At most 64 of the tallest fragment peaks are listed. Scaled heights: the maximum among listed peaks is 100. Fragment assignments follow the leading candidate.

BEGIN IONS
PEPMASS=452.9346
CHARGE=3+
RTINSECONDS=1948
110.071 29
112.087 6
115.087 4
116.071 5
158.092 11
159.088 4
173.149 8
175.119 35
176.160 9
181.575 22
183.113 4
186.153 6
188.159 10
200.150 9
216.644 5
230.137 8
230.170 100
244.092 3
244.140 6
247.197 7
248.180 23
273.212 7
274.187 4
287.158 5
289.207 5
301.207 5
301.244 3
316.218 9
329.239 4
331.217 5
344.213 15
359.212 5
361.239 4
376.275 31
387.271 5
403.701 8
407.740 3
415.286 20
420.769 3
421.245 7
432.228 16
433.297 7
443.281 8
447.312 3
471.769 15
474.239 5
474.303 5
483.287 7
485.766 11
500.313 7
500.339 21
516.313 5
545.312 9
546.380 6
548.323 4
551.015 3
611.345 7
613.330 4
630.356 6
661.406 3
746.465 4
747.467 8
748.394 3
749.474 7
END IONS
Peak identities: 175.119 [y1 +R]; 274.187 [y2 +V]; 387.271 [y3 +L]; 516.313 [y4 +E]; 630.356 [y5 +N]; 344.213 [b1 +[TMT6plex]-N]; 500.313 [b2 +R]; 421.245 [b5^2 +QVN]; 485.766 [b6^2 +E]; 158.092 [y1-NH3]; 613.330 [y5-NH3]; 483.287 [b2-NH3]; 611.345 [b3-NH3]; 316.218 [a1]; 112.087 [Imm-R-NH3]; 230.170 [tag ion]
ID: [TMT6plex]-NRQVNELVR
Confidence: firm, 99%
Modifications: a TMT 6/10/11-plex tag on the N-terminus; Calculated mass: 1355.7836 Da; Precursor error: -1.2 ppm; Protein match: Platelet-activating factor acetylhydrolase IB subunit alpha1 (Pafah1b3, Q61205)

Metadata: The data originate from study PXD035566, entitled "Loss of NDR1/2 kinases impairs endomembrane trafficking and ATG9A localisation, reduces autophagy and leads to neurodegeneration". Taxonomy: Mus musculus. Protein cleavage by trypsin. For these measurements the instrument was Orbitrap Eclipse and fragmentation was done by HCD.